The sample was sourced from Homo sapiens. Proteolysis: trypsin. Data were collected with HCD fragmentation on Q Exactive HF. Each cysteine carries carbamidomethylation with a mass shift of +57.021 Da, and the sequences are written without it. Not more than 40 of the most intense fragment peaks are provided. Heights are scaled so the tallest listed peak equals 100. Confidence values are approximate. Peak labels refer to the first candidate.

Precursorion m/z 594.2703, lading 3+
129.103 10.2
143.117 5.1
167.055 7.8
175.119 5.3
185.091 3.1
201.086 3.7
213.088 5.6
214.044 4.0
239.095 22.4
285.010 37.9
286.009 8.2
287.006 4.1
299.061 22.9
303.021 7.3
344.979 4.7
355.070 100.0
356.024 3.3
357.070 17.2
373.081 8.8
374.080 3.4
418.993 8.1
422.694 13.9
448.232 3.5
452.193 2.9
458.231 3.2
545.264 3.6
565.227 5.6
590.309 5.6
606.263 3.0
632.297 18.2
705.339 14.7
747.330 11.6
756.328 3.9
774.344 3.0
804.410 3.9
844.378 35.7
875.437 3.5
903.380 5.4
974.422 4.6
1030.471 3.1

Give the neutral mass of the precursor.
A neutral mass of 1779.789 Da follows from (m/z − 1.00728) × 3.

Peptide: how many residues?
The peptide has 17 residues.

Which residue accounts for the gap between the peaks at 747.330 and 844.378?
The residue matching the gap of 97.048 is proline (P), residue mass 97.053.

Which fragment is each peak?
y1 +R	175.119
y4 +GPE	458.231
y5 +S	545.264
y6 +S	632.297
y7 +D	747.330
y8 +P	844.378
y8²⁺	422.694
y10 +SV	1030.471
b5	565.227
y15-NH3²⁺	774.344

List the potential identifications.
TDYNASVSVPDSSGPER
How sure: almost certain

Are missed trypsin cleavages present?
Missed sites: 0.

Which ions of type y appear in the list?
y1, y4, y5, y6, y7, y8 and y10.

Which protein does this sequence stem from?
Heterogeneous nuclear ribonucleoprotein K (HNRNPK, P61978), residues 70 to 86.